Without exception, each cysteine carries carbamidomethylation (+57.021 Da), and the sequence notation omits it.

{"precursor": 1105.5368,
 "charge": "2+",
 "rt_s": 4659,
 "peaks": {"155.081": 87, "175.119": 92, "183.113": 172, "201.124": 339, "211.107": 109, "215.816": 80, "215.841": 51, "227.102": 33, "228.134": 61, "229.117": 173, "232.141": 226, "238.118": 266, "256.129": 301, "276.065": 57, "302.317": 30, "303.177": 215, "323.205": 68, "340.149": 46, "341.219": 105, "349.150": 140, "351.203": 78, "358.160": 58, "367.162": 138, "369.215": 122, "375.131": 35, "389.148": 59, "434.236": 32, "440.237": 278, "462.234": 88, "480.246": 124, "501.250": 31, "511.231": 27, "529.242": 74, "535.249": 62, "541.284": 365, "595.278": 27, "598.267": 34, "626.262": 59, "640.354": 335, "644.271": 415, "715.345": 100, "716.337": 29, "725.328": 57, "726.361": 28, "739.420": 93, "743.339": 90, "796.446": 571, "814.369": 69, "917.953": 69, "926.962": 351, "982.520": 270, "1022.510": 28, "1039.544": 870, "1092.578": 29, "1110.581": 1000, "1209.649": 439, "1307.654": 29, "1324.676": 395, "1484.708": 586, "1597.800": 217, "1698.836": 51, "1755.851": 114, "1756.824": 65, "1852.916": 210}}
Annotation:
- y11, 1110.581
- y10, 1039.544
- y14, 1484.708
- y8, 796.446
- y12, 1209.649
- int(PGTLCD), 644.271
- y13, 1324.676
- y5, 541.284
- y18(2+), 926.962
- a2, 201.124
- y6, 640.354
- int(PGT), 256.129
- y4, 440.237
- y9, 982.520
- int(PGT-H2O), 238.118
- y2, 232.141
- y15, 1597.800
- y3, 303.177
- y18, 1852.916
- b2, 229.117
- int(PGTL), 369.215
- y17, 1755.851
- b2-H2O, 211.107
- y7, 739.420
- y1, 175.119
- int(PG), 155.081
- int(PGTLC), 529.242
- y18-H2O(2+), 917.953
- int(VAG), 228.134
- int(LCD), 389.148
- b3, 358.160
- int(CD), 276.065
- y16, 1698.836
- b3-H2O, 340.149
- int(CDV), 375.131
- int(EP), 227.102
- y13-NH3, 1307.654
- y11-H2O, 1092.578
- b7, 726.361
- y10-NH3, 1022.510
- b6-H2O, 595.278
Ranking:
#1 EVEPGTLCDVAGWGVVTHAGR (high, 99%)
Chemical formula: C95H148N28O31S
Error: +0.2 ppm
Intensity explained: 84%
Bonds covered: 19 of 20
From protein: Complement factor D (Cfd, P03953)
Location: 142-162

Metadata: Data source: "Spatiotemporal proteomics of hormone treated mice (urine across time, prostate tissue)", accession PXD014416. This sample is of Mus musculus origin. Digestion protease: trypsin. MS instrument: Q Exactive | fragmentation: HCD.